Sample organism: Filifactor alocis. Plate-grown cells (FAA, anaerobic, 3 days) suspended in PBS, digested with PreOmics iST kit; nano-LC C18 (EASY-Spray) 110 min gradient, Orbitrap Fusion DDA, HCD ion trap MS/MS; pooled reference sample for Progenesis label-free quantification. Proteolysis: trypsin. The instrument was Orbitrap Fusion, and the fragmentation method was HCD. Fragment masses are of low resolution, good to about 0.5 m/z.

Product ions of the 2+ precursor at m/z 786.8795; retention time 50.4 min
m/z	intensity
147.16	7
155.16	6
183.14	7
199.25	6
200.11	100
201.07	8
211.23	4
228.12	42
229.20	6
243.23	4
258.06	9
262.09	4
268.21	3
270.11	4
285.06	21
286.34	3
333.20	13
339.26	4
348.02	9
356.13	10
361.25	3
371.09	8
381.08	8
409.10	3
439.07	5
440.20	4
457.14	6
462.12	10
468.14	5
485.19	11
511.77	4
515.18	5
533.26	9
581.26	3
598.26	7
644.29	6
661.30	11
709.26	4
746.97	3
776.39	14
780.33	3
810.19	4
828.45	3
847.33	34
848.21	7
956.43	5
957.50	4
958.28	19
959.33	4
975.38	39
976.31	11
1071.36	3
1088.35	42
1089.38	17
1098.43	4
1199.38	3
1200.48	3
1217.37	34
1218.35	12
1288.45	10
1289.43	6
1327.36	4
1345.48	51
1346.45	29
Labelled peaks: 147.16 = y1, 262.09 = y2, 333.20 = y3, 462.12 = y4, 533.26 = y5, 661.30 = y6, 776.39 = y7, 847.33 = y8, 975.38 = y9, 1088.35 = y10, 1217.37 = y11, 1288.45 = y12, 1345.48 = y13, 228.12 = b2, 285.06 = b3, 356.13 = b4, 485.19 = b5, 598.26 = b6, 515.18 = y5-H2O, 644.29 = y6-NH3, 958.28 = y9-NH3, 1071.36 = y10-NH3, 1200.48 = y11-NH3, 268.21 = b3-NH3, 468.14 = b5-NH3, 581.26 = b6-NH3, 709.26 = b7-NH3, 780.33 = b8-NH3, 200.11 = a2, 457.14 = a5, 848.21 = y8 M+1, 959.33 = y9-NH3 M+1, 976.31 = y9 M+1, 1089.38 = y10 M+1, 1218.35 = y11 M+1, 1289.43 = y12 M+1, 1346.45 = y13 M+1
Proposed peptide: NIGAELQADQAEADK
Reliability: near certain
Also possible: n/a
PTMs: none
Molecular formula: C64H105N19O27
Calculated mass: 1571.7427 Da
Backbone bonds with an ion: 13 of 14
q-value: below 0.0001
Protein match: Flotillin-like protein FloA (floA, D6GTG3)
Residues: 227-241
Organism: Filifactor alocis